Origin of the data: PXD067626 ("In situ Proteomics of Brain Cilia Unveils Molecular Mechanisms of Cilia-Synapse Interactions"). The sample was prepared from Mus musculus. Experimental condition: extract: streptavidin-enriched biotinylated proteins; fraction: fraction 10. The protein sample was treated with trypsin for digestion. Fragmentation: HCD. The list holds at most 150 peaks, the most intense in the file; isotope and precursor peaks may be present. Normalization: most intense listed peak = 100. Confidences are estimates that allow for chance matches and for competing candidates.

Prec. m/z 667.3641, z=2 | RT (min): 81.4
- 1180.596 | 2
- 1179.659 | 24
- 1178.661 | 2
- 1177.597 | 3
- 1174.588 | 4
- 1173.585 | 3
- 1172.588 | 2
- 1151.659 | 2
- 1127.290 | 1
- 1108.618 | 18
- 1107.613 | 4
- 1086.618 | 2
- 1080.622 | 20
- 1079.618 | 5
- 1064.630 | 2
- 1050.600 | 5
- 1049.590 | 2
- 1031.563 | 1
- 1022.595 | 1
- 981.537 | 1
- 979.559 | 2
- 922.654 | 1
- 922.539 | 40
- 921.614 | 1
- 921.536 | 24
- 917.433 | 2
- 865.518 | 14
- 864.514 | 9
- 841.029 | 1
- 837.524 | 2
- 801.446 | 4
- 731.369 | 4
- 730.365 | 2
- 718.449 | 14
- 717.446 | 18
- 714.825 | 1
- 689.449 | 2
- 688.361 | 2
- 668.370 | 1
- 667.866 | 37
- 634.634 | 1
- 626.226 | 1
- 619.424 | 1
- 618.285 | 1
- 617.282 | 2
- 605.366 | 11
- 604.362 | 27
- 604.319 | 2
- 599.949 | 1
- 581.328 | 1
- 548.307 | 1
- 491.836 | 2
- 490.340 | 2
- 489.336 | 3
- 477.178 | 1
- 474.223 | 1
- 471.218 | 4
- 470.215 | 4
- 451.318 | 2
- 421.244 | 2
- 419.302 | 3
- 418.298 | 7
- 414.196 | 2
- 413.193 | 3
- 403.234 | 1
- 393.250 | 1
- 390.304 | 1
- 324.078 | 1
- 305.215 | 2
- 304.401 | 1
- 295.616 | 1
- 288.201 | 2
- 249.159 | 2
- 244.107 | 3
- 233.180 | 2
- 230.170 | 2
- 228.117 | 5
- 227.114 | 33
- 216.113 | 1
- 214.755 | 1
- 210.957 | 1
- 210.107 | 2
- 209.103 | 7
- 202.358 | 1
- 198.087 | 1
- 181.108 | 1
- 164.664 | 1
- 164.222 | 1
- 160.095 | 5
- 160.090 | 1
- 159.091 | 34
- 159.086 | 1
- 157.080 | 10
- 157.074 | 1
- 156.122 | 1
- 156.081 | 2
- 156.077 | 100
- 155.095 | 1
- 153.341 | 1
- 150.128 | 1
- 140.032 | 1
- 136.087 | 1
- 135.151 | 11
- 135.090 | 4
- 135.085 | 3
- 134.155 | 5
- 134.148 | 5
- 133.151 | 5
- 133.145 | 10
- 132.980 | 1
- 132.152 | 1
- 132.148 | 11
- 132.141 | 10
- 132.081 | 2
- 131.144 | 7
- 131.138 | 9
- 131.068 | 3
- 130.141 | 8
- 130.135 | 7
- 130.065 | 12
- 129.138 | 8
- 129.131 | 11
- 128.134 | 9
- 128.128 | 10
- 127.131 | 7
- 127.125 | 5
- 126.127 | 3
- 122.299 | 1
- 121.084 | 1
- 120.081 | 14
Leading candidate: (tmtpro)-LADLFGWAH
How sure: 99%
Mods: a TMTpro tag on the N-terminus | Molecular formula: C58[13C]7H93N13[15N]2O15 | Monoisotopic mass: 1332.7151 Da | Precursor error: -1.1 ppm | Share of listed intensity explained: 63% | Backbone bonds with an ion: 8 of 8 | Species: Mus musculus | Specificity: one end was not made by the enzyme | Order not shown by the fragments: none
Fragment assignments: 120.081 (imm F) | 121.084 (imm F 13C) | 126.127 (reporter) | 127.125 (reporter) | 127.131 (reporter) | 128.128 (reporter) | 128.134 (reporter) | 129.131 (reporter) | 129.138 (reporter) | 130.135 (reporter) | 130.141 (reporter) | 131.138 (reporter) | 131.144 (reporter) | 132.141 (reporter) | 132.148 (reporter) | 132.152 (reporter) | 133.145 (reporter) | 133.151 (reporter) | 134.148 (reporter) | 134.155 (reporter) | 135.151 (reporter) | 156.077 (y1) | 159.091 (imm W) | 160.095 (imm W 13C) | 209.103 (y2-H2O) | 210.107 (y2-H2O 13C) | 216.113 (GW-CO internal) | 227.114 (y2) | 228.117 (y2 13C) | 244.107 (GW internal) | 305.215 (whole tag) | 390.304 (a1) | 413.193 (y3) | 414.196 (y3 13C) | 418.298 (b1) | 419.302 (b1 13C) | 470.215 (y4) | 489.336 (b2) | 490.340 (b2 13C) | 604.362 (b3) | 605.366 (b3 13C) | 617.282 (y5) | 618.285 (y5 13C) | 689.449 (a4) | 717.446 (b4) | 718.449 (b4 13C) | 730.365 (y6) | 864.514 (b5) | 921.536 (b6) | 1079.618 (a7) | 1107.613 (b7) | 1178.661 (b8)